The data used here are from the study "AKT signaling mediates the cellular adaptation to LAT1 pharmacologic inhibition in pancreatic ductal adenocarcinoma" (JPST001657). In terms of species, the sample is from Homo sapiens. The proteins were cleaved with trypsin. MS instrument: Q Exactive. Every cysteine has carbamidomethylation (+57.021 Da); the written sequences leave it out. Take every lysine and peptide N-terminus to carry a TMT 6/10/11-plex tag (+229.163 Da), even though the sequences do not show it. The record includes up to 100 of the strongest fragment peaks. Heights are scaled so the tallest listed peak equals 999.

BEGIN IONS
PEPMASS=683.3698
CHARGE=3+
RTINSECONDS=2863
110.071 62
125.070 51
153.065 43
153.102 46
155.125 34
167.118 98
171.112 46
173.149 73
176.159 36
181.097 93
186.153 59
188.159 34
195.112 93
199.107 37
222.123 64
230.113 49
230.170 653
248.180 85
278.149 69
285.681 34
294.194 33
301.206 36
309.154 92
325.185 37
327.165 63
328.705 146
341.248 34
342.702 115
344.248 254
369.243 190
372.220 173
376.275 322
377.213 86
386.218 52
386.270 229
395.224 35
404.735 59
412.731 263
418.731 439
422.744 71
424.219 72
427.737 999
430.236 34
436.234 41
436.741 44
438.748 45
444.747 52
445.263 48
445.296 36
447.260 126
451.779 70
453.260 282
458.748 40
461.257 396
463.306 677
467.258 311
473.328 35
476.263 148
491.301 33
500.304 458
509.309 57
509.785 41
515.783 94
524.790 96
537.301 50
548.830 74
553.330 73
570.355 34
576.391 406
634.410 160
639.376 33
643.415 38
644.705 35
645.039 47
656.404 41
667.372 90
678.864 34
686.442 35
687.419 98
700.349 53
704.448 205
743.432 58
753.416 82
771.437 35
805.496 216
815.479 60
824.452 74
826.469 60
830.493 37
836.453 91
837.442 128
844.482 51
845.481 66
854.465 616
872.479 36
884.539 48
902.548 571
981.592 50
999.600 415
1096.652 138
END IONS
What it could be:
  RPSNST(+79.97)PPPTQLSK: 80%
  RPSNS(+79.97)TPPPTQLSK: 15%
The site of the modification is ambiguous.
Observed mass: 2047.088 Da
Annotated peaks for the first candidate:
m/z 427.737: b6-H3PO4 2+
m/z 463.306: y2
m/z 230.170: intact tag
m/z 854.465: b6-H3PO4
m/z 902.548: y6
m/z 500.304: y7 2+
m/z 999.600: y7
m/z 576.391: y3
m/z 376.275: y1
m/z 386.270: b1
m/z 805.496: y5
m/z 704.448: y4
m/z 476.263: b7-H3PO4 2+
m/z 1096.652: y8
m/z 342.702: b4 2+
m/z 167.118: PP-CO internal
m/z 687.419: y4-NH3
m/z 524.790: b8-H3PO4 2+
m/z 181.097: PT-H2O internal
m/z 195.112: PP internal
m/z 309.154: PTQ-H2O internal
m/z 667.372: b4-NH3
m/z 377.213: b5-H2O 2+
m/z 753.416: b5-H2O
m/z 548.830: y8 2+
m/z 553.330: b3-NH3
m/z 424.219: PPTQ internal
m/z 451.779: y6 2+
m/z 327.165: PTQ internal
m/z 386.218: b5 2+
m/z 981.592: y7-H2O
m/z 537.301: PPTQL internal
m/z 230.113: TQ internal
m/z 884.539: y6-H2O
m/z 171.112: PT-CO internal
m/z 199.107: PT internal
m/z 445.296: y2-H2O
m/z 686.442: y4-H2O
m/z 285.681: b3 2+
m/z 570.355: b3
m/z 491.301: y7-H2O 2+